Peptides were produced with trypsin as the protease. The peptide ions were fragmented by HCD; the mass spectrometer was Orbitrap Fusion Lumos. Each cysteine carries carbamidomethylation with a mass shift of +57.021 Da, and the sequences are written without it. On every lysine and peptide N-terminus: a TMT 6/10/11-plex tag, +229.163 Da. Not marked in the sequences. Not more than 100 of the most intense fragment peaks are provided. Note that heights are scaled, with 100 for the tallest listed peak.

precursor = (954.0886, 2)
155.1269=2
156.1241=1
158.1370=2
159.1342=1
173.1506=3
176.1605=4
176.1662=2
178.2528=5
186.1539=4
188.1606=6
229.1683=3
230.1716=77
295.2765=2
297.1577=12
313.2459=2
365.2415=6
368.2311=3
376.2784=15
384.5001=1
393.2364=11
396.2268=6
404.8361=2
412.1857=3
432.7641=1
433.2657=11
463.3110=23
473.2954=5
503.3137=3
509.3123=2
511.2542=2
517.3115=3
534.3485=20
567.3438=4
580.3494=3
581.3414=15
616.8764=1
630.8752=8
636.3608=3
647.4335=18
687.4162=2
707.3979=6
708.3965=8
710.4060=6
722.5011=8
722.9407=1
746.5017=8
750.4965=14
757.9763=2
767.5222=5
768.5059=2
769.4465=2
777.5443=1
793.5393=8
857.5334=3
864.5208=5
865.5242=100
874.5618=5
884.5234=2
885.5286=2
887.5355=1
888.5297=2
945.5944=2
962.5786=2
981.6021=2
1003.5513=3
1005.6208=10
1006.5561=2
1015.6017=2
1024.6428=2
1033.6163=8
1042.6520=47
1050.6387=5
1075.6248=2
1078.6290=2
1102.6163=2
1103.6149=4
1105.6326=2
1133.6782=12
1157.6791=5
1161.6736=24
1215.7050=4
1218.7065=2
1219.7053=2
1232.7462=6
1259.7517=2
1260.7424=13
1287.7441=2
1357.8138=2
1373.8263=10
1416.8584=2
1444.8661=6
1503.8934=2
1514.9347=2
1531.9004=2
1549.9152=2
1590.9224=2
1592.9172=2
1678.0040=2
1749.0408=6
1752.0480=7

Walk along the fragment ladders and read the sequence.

The precursor ion (m/z 954.0886, charge 2+) has a neutral mass of 1906.163 Da.

The y ions, taken from the C-terminus, build up from water plus a proton (19.018):
y1 376.2784: +357.2606 = K(+229.16)
y2 463.3110: +87.0326 = S
y3 534.3485: +71.0375 = A
y4 647.4335: +113.0850 = L/I
y5 746.5017: +99.0682 = V
y6 874.5618: +128.0601 = Q
y7 945.5944: +71.0326 = A
y8 1042.6520: +97.0576 = P
y9 1157.6791: +115.0271 = D
y10 1514.9347: +357.2556 = K(+229.16)
The last y ion falls 392.24 short of MH+, which corresponds to Y with the terminal +229.16

Stepping through the b ions from the N-terminus, beginning from a proton (1.007):
b1 393.2364: +392.2291 = Y with the terminal +229.16
b2 750.4965: +357.2601 = K(+229.16)
b3 865.5242: +115.0277 = D
b4 962.5786: +97.0544 = P
b5 1033.6163: +71.0377 = A
b6 1161.6736: +128.0573 = Q
b7 1260.7424: +99.0688 = V
b8 1373.8263: +113.0839 = L/I
b9 1444.8661: +71.0398 = A
b10 1531.9004: +87.0343 = S
Mass difference, last b ion to MH+ minus H2O: 357.26 = K(+229.16)

Result: YKDPAQVLASK, 1906.150 Da (calculated). The ladders do not distinguish L from I.

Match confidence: almost certain
Peak assignments: 230.1716 [whole tag], 297.1577 [internal PAQ], 365.2415 [a1], 376.2784 [y1], 393.2364 [b1], 396.2268 [internal PAQV], 412.1857 [internal DPAQ], 463.3110 [y2], 473.2954 [internal KD], 509.3123 [internal PAQVL], 517.3115 [b5 2+], 534.3485 [y3], 580.3494 [internal PAQVLA], 581.3414 [b6 2+], 630.8752 [b7 2+], 647.4335 [y4], 687.4162 [b8 2+], 722.5011 [a2], 722.9407 [b9 2+], 746.5017 [y5], 750.4965 [b2], 757.9763 [y10 2+], 857.5334 [y6-NH3], 865.5242 [b3], 874.5618 [y6], 945.5944 [y7], 962.5786 [b4], 1005.6208 [a5], 1015.6017 [b5-H2O], 1024.6428 [y8-H2O], 1033.6163 [b5], 1042.6520 [y8], 1133.6782 [a6], 1157.6791 [y9], 1161.6736 [b6], 1232.7462 [a7], 1260.7424 [b7], 1373.8263 [b8], 1444.8661 [b9], 1514.9347 [y10], 1531.9004 [b10]